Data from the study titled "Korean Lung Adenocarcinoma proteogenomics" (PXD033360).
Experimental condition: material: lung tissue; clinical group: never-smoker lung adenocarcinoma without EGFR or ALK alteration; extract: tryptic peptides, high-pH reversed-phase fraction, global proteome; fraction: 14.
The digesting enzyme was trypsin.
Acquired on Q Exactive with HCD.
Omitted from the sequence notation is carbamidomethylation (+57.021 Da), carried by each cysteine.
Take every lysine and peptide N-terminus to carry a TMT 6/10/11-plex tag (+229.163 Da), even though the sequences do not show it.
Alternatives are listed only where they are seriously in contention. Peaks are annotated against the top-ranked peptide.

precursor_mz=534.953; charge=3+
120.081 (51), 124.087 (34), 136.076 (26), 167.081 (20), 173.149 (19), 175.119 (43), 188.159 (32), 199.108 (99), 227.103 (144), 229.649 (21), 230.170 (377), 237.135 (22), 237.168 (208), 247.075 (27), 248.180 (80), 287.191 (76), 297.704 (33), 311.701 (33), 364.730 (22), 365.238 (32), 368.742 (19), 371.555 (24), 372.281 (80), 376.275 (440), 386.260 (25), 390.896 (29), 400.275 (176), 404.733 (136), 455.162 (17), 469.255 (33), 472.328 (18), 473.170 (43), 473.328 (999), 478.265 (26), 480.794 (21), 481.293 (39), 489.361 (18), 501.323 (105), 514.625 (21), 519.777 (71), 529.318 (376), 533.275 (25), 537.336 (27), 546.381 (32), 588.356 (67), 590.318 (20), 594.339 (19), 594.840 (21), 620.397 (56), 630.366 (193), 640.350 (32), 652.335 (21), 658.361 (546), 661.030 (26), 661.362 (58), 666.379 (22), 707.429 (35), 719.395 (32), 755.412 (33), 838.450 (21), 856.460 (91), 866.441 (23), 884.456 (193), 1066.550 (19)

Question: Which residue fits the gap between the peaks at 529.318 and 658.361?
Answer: The peaks are 129.043 apart, matching glutamate (E) with residue mass 129.043.

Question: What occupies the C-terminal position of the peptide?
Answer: It is lysine (K).

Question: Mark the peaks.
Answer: 199.108 is internal EP-28 | 227.103 is internal EP | 230.170 is cleaved tag | 237.168 is y2^2 | 247.075 is internal MD | 287.191 is b1 | 372.281 is a2 | 376.275 is y1 | 400.275 is b2 | 473.170 is internal PEMD | 473.328 is y2 | 501.323 is a3 | 529.318 is b3 | 588.356 is y3 | 630.366 is a4 | 640.350 is b4-18 | 658.361 is b4 | 719.395 is y4 | 755.412 is b5 | 856.460 is a6 | 866.441 is b6-18 | 884.456 is b6

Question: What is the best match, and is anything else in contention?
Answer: GLEEPEMDPK
Reliability: 99%